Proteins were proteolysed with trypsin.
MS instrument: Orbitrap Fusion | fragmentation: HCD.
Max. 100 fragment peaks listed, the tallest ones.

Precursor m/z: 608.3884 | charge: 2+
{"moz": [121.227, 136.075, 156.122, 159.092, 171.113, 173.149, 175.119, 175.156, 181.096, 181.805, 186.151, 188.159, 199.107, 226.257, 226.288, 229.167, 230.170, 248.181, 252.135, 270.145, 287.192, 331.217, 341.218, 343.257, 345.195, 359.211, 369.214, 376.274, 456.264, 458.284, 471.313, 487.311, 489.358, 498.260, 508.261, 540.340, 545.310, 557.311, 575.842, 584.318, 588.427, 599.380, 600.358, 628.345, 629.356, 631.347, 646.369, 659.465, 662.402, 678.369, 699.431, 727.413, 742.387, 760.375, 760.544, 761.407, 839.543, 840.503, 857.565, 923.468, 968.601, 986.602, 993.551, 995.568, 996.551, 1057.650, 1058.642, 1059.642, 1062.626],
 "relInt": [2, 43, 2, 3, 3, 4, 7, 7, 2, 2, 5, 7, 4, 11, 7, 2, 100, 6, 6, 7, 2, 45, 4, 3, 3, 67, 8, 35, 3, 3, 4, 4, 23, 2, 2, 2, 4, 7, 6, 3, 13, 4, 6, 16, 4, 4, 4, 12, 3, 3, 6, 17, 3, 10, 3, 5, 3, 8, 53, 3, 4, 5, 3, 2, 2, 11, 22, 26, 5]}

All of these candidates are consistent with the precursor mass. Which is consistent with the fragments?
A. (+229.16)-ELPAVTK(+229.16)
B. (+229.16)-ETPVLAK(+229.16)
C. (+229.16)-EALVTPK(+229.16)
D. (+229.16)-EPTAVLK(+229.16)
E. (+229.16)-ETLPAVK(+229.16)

Pick D, (+229.16)-EPTAVLK(+229.16). The b and y ions that match come to 4 for A, 6 for B, 4 for C, 11 for D and 4 for E.

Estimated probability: 99%
Identified fragments: internal AV = 171.113 | internal PT-H2O = 181.096 | internal PT = 199.107 | tag ion = 230.170 | internal PTA-H2O = 252.135 | internal PTA = 270.145 | a1 = 331.217 | b1 = 359.211 | internal PTAV = 369.214 | y1 = 376.274 | b2 = 456.264 | y2 = 489.358 | b3 = 557.311 | y3 = 588.427 | precursor-H2O++ = 599.380 | b4 = 628.345 | y4 = 659.465 | b5 = 727.413 | b6 = 840.503 | y6 = 857.565